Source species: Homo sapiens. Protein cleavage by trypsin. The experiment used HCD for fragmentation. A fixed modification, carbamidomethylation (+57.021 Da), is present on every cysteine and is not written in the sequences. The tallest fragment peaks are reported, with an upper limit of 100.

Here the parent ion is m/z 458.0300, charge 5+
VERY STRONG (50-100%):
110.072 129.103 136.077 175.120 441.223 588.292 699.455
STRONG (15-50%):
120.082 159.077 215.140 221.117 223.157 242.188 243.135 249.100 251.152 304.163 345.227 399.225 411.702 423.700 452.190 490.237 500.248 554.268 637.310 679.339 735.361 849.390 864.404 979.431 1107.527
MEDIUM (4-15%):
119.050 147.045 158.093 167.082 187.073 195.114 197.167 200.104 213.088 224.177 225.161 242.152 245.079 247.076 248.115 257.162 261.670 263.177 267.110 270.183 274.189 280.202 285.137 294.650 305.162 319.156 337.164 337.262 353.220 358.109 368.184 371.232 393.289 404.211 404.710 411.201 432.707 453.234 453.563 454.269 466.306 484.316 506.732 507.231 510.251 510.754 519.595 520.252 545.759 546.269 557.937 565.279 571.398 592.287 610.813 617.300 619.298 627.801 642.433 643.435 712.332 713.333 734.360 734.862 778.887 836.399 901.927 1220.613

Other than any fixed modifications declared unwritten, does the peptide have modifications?
No, none.

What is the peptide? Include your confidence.
LKLEMDAQHIKDEFFHER
Conf.: 0.90
Competing matches: none

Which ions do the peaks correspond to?
y_1 at 175.120, y_2 at 304.163, y_3 at 441.223, y_3++ at 221.117, y_4 at 588.292, y_4++ at 294.650, y_5 at 735.361, y_5++ at 368.184, y_6 at 864.404, y_6++ at 432.707, y_7 at 979.431, y_8 at 1107.527, y_8++ at 554.268, y_9 at 1220.613, y_9++ at 610.813, y_10++ at 679.339, y_12++ at 778.887, y_12+++ at 519.595, y_13++ at 836.399, y_13+++ at 557.937, y_14++ at 901.927, b_2 at 242.188, b_4 at 484.316, y_1-NH3 at 158.093, y_6-H2O++ at 423.700, y_8-NH3++ at 545.759, y_11-H2O++ at 734.360, y_11-NH3++ at 734.862, b_2-H2O at 224.177, b_2-NH3 at 225.161, b_3-H2O at 337.262, b_4-H2O at 466.306, DA-CO internal at 159.077, DA internal at 187.073, AQ internal at 200.104, LE-CO internal at 215.140, HI-CO internal at 223.157, LE internal at 243.135, DE internal at 245.079, MD internal at 247.076, HE-H2O internal at 249.100, HI internal at 251.152, HE internal at 267.110, FH internal at 285.137, AQH internal at 337.164, KLE-H2O internal at 353.220, KLE internal at 371.232, DAQH internal at 452.190, immonium H at 110.072, immonium F at 120.082

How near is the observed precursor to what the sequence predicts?
The computed m/z is 458.0325; the error is therefore -5.5 ppm.

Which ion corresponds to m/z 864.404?
Peak at m/z 864.404, assigned y_6: the last 6 residues (EFFHER), charge 1+.

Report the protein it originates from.
GRIP and coiled-coil domain-containing protein 2 (GCC2, Q8IWJ2), residues 363 to 380.

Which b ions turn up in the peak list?
b2 and b4.